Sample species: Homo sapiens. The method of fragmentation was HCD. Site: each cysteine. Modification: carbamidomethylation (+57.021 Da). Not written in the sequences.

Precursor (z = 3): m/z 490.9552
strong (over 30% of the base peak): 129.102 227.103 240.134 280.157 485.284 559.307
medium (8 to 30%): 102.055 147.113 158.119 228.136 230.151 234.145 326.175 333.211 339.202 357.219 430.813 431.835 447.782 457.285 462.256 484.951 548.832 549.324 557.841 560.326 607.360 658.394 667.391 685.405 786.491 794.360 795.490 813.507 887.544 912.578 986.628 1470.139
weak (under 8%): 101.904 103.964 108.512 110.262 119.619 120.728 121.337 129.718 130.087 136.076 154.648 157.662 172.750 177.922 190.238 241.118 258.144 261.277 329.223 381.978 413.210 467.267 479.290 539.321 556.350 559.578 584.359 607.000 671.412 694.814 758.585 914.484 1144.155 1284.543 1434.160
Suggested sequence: EKVQVTKVPEVSK, probability 99%
PTMs: none | Elemental formula: C65H115N17O21 | Explained intensity: 57% | Bonds covered: 7 of 12 | Protein match: Titin (TTN, Q8WZ42) | Residues: 10126-10138 | Protein's organism: Homo sapiens
Identified fragments: 559.307 [y5], 129.102 [y1-H2O], 280.157 [y5++], 485.284 [parent-NH3+++], 240.134 [b2-H2O], 227.103 [PE internal], 484.951 [parent-H2O+++], 607.360 [y11++], 234.145 [y2], 147.113 [y1], 333.211 [y3], 230.151 [a2], 228.136 [VQ internal], 339.202 [b3-H2O], 102.055 [a1], 462.256 [y4], 130.087 [y1-NH3], 671.412 [y12++], 241.118 [b2-NH3], 467.267 [b4-H2O], 258.144 [b2]